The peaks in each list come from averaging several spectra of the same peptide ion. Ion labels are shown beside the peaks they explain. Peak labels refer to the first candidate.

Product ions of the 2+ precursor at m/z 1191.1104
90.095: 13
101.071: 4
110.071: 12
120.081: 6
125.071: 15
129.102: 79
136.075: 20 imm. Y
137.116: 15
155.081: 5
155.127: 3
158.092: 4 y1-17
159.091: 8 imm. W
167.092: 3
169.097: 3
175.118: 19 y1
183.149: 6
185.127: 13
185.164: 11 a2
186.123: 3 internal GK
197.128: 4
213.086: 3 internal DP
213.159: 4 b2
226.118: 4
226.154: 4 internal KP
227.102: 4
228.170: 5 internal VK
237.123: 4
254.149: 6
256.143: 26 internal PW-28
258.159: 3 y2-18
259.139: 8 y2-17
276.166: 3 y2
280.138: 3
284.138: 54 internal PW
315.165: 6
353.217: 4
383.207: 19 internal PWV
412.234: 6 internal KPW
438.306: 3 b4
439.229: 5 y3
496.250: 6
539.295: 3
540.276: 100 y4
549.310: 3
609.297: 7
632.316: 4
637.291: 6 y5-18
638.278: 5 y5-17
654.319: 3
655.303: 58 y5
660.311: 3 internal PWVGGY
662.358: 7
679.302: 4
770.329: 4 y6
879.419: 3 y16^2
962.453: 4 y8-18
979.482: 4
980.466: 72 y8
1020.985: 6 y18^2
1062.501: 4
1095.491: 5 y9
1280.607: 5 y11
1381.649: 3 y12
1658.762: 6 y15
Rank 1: LVKPWVGGYTGKDPLDN(+0.98)TYTR
Estimated probability: 0.99
Molecular formula: C109H165N27O33 | Calculated mass: 2380.2063 Da | Share of listed intensity explained: 65% | Bond coverage: 15 of 20 | Species: Escherichia coli

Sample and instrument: The sample is from Escherichia coli. Fragmentation type: HCD.